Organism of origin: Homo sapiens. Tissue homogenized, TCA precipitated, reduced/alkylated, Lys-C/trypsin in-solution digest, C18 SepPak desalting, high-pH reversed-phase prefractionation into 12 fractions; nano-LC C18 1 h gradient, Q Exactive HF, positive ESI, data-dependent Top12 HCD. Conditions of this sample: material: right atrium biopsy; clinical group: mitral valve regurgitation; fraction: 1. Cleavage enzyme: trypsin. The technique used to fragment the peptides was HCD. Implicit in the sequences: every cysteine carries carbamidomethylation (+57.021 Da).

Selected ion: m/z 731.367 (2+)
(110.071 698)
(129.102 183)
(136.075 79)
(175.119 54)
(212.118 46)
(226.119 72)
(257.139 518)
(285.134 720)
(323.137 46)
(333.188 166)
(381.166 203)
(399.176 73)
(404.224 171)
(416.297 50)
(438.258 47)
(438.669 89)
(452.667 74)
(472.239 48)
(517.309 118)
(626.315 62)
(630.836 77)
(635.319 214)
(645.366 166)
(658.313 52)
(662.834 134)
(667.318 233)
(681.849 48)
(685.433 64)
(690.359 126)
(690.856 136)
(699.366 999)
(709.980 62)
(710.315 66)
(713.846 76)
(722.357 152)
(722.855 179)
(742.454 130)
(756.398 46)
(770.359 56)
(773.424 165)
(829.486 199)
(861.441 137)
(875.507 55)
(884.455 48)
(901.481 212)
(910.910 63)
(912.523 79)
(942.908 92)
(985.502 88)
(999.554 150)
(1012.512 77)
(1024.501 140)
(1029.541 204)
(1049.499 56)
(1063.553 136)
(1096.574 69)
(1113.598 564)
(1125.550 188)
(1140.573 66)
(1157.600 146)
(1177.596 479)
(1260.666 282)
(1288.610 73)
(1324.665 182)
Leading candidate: HFNSM[+15.9949]SGPATLRK (prob. 0.99)
Bond coverage: 8 of 12
From protein: Acyl-coenzyme A thioesterase 9, mitochondrial (ACOT9, Q9Y305)
Location: 421-433
Protein's organism: Homo sapiens
Measured neutral mass: 1460.719 Da
Residues whose order the peaks leave open: S4-M5, P8-T10, L11-R12
Peak assignments: Imm-H at 110.071, y1-H2O at 129.102, int GPA at 226.119, a2 at 257.139, b2 at 285.134, b3-H2O at 381.166, b3 at 399.176, y3 at 416.297, y12-CH4SO(2+) at 630.836, b12(2+) at 658.313, y12(2+) at 662.834, y6 at 685.433, parent-CH4SO(2+) at 699.366, parent-H2O(2+) at 722.357, parent-NH3(2+) at 722.855, y7 at 742.454, y8 at 829.486, y9-CH4SO at 912.523, y10-CH4SO at 999.554, y10 at 1063.553, y11-CH4SO at 1113.598, y11 at 1177.596, y12-CH4SO at 1260.666, y12 at 1324.665
Likely also present: ASM[+15.9949]QQQQQLASAR (2+), giving y1 at 175.119, y3 at 333.188, y4 at 404.224, y5 at 517.309, y6 at 645.366, y7 at 773.424, y8 at 901.481, y9 at 1029.541, y10 at 1157.600